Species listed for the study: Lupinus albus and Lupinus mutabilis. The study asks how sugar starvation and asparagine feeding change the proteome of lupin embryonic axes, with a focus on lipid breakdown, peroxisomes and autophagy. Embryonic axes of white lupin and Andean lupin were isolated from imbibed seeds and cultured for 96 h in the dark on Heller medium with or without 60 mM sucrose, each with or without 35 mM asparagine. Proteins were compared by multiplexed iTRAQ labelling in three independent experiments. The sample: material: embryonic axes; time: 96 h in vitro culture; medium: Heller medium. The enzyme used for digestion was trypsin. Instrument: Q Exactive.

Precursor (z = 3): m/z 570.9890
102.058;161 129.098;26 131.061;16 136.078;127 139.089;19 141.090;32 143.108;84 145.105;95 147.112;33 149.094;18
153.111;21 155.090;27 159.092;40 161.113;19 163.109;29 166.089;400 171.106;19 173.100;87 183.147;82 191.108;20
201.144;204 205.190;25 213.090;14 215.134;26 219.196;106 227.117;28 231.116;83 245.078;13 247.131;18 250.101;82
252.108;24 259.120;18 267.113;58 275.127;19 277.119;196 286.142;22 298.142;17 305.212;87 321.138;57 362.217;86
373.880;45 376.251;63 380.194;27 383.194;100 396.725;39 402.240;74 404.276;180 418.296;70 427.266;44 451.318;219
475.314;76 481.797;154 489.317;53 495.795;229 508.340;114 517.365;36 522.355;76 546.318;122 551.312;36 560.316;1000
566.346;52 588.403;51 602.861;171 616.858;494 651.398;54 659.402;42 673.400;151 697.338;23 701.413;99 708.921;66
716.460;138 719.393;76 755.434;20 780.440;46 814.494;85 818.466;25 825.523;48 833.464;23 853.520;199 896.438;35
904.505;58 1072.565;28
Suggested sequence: [iTRAQ8plex]-GLLQHHEIIAEF (0.99)
Mods: an iTRAQ 8-plex tag on the N-terminus; Precursor mass error: +2.6 ppm; Matched intensity: 45%; Bonds covered: 10 of 11; Residues the ladder does not order: G1-L2
Fragment ions:
- y1, 166.089
- int. HH-CO, 247.131
- int. HH, 275.127
- y2-H2O, 277.119
- whole tag, 305.212
- int. HEI, 380.194
- b5++, 427.266
- b2, 475.314
- b6++, 495.795
- b7-H2O++, 551.312
- b7++, 560.316
- b3, 588.403
- b8++, 616.858
- b9++, 673.400
- b10++, 708.921
- b4, 716.460
- a5, 825.523
- b5, 853.520